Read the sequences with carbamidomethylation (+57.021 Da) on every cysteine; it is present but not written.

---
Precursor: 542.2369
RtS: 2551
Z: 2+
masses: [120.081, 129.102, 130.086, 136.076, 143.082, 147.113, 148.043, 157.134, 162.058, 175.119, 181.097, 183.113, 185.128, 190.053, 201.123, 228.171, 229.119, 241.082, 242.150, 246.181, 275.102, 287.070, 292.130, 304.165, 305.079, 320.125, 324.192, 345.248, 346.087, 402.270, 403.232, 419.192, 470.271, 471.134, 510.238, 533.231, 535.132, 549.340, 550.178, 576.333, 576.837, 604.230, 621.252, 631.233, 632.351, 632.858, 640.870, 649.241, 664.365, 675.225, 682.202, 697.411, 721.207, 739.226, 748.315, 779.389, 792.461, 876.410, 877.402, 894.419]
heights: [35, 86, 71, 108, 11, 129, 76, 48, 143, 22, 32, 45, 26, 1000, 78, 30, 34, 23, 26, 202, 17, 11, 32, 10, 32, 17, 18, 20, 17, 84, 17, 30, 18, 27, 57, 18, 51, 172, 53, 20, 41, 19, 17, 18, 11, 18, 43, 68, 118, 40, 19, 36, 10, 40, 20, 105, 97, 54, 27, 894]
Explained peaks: 147.113 y1 +K; 246.181 y2 +V; 345.248 y3 +V; 402.270 y4 +G; 549.340 y5 +F; 664.365 y6 +D; 779.389 y7 +D; 894.419 y8 +D; 190.053 b1 +[Acetyl]-M[Oxidation]; 305.079 b2 +D; 535.132 b4 +DD; 682.202 b5 +F; 739.226 b6 +G; 129.102 y1-18; 130.086 y1-17; 228.171 y2-18; 876.410 y8-18; 241.082 b2-64; 287.070 b2-18; 471.134 b4-64; 675.225 b6-64; 721.207 b6-18; 162.058 a1; 510.238 prec-64(2+); 533.231 prec-18(2+); 304.165 int. FGV; 320.125 int. DFG; 346.087 int. DDD; 403.232 int. FGVV; 419.192 int. DFGV; 120.081 F immonium
Candidate peptides: {"[Acetyl]-M[Oxidation]DDDFGVVK": "99%"}
Mods: acetylation on the N-terminus and oxidation on M1
Molecular formula: C46H70N10O18S
Theoretical neutral mass: 1082.4590 Da
Intensity explained: 77%
Backbone bonds with an ion: 8 of 8
Protein's organism: Homo sapiens
Precursor neutral mass: 1082.459 Da
Order taken from the database: none

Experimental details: Species of origin: Homo sapiens. Ions fragmented via HCD.